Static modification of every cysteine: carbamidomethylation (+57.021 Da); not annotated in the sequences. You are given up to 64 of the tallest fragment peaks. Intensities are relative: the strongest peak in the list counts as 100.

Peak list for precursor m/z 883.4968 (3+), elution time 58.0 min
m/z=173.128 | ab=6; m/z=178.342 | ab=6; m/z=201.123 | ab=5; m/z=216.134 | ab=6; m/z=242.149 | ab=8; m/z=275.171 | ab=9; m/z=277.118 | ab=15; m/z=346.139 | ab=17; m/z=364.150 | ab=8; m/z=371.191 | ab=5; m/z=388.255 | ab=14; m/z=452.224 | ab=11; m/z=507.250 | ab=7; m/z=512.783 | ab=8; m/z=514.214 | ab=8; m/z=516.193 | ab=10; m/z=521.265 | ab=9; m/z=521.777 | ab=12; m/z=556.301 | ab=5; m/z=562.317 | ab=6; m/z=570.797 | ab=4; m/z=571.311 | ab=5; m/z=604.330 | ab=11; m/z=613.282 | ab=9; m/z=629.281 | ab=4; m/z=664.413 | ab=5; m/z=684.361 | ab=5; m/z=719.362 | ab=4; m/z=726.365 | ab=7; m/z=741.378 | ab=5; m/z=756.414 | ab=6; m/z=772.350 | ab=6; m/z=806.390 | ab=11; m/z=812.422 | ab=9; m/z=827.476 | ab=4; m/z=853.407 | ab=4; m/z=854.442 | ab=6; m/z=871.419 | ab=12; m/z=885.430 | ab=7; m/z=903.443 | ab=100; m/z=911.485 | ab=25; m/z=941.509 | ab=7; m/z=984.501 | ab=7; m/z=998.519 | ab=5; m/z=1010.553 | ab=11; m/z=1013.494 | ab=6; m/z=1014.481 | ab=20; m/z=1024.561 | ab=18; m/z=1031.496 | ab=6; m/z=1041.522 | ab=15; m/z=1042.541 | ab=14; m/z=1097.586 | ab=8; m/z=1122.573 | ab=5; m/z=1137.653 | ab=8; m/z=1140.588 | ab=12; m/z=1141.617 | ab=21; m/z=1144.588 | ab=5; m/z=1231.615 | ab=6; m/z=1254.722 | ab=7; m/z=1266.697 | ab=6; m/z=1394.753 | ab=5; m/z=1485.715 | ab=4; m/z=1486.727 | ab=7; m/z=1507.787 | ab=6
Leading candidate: RPIPSIYNTVLQELIVQQHLMR [confident, 99%]
PTMs: none
Chemical formula: C119H198N34O32S
Error: +2.0 ppm
Matched intensity: 24%
Residues whose order the peaks leave open: R1-I6, T9-V10, H19-R22
Annotated peaks:
m/z 371.191: int. LQE
m/z 512.783: y8^2
m/z 556.301: y4
m/z 562.317: b10-H2O^2
m/z 571.311: b10^2
m/z 664.413: b6
m/z 684.361: y5
m/z 756.414: b13^2
m/z 812.422: y6
m/z 827.476: b7
m/z 911.485: y7
m/z 941.509: b8
m/z 1024.561: y8
m/z 1137.653: y9
m/z 1141.617: b10
m/z 1254.722: b11
m/z 1266.697: y10
m/z 1394.753: y11

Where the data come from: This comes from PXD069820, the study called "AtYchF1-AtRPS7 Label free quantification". Species: Arabidopsis thaliana. Recorded for this sample: material: whole seedlings; time: 11 days old. Enzyme used for proteolysis: trypsin. Instrument = Orbitrap Fusion Lumos; fragmentation = HCD.